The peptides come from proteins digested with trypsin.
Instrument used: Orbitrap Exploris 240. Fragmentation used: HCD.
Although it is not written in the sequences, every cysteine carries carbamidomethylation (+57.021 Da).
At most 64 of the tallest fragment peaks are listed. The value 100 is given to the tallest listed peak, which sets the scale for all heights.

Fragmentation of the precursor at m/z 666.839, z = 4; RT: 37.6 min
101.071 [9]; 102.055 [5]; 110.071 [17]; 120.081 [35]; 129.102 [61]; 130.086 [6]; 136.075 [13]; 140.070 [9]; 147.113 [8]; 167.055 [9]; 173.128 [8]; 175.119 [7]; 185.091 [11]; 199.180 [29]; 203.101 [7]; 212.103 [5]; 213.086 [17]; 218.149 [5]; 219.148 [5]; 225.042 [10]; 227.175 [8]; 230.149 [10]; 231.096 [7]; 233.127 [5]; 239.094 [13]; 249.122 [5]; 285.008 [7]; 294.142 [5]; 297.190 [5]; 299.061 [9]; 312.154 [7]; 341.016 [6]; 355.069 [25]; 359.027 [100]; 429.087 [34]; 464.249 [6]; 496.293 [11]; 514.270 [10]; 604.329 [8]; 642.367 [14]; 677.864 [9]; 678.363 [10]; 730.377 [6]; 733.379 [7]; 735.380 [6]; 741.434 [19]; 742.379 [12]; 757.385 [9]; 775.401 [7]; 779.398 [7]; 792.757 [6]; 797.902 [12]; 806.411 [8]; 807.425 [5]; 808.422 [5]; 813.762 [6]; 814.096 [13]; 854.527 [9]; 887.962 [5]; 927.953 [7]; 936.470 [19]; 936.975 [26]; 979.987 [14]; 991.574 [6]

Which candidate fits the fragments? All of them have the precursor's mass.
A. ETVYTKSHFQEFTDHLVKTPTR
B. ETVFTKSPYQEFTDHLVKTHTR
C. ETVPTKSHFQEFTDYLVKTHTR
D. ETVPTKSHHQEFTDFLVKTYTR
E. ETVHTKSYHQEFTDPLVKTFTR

Answer: B, ETVFTKSPYQEFTDHLVKTHTR.

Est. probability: 99%
Marked peaks:
mz,ion
101.071,immonium Q
102.055,a1
110.071,immonium H
120.081,immonium F
136.075,immonium Y
175.119,y1
203.101,a2
213.086,b2-H2O
231.096,b2
312.154,b3-H2O
464.249,int. FTKS
496.293,y8 2+
514.270,y4
604.329,y10 2+
642.367,y5
677.864,y11 2+
678.363,y11 2+ isotope
733.379,y12-H2O 2+
741.434,y6
742.379,y12 2+
775.401,b7-H2O
797.902,y13-NH3 2+
806.411,y13 2+
854.527,y7
927.953,y15-NH3 2+
936.470,y15 2+
936.975,y15 2+ isotope
979.987,y16 2+
991.574,y8